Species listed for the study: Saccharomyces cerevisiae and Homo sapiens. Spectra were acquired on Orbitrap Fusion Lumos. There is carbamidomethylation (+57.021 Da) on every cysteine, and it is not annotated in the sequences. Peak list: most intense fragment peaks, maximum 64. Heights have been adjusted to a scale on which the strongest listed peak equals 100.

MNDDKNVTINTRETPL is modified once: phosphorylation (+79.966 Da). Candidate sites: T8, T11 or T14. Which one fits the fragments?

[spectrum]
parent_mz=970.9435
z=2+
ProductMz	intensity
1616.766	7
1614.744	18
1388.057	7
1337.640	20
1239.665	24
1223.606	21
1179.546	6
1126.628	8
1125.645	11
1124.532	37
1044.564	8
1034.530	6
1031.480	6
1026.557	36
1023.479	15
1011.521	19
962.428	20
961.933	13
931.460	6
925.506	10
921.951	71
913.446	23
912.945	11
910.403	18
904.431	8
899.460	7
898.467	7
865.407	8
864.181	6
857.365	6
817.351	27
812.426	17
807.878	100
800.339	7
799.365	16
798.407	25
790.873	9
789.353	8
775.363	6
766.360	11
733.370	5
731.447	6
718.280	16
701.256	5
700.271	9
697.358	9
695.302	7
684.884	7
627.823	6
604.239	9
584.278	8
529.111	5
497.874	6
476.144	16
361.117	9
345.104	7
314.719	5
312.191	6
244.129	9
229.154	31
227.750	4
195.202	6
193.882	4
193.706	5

Site assignment: T14 (MNDDKNVTINTRET[Phospho]PL). y5 at 695.302 and b13²⁺ at 766.360 will fit T14 but will not fit T11. When tested against b13²⁺ at 766.360, y7 at 910.403 and y8 at 1023.479, the placement at T14 holds and the placement at T8 does not.

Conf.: 98%
Explained peaks: 807.878 b14-H3PO4²⁺, 921.951 precursor-H3PO4²⁺, 1124.532 y9, 1026.557 y9-H3PO4, 229.154 y2, 817.351 b7, 1239.665 y11-H3PO4, 1223.606 y10, 962.428 precursor-NH3²⁺, 1337.640 y11, 1614.744 b14-H3PO4, 910.403 y7, 812.426 y7-H3PO4, 718.280 b6, 476.144 b4, 1023.479 y8, 961.933 precursor-H2O²⁺, 766.360 b13²⁺, 925.506 y8-H3PO4, 700.271 b6-H2O, 604.239 b5, 244.129 internal-DK, 361.117 b3, 789.353 a7, 345.104 internal-NDD, 695.302 y5, 312.191 y3-H3PO4, 1031.480 b9, 701.256 b6-NH3, 733.370 y12²⁺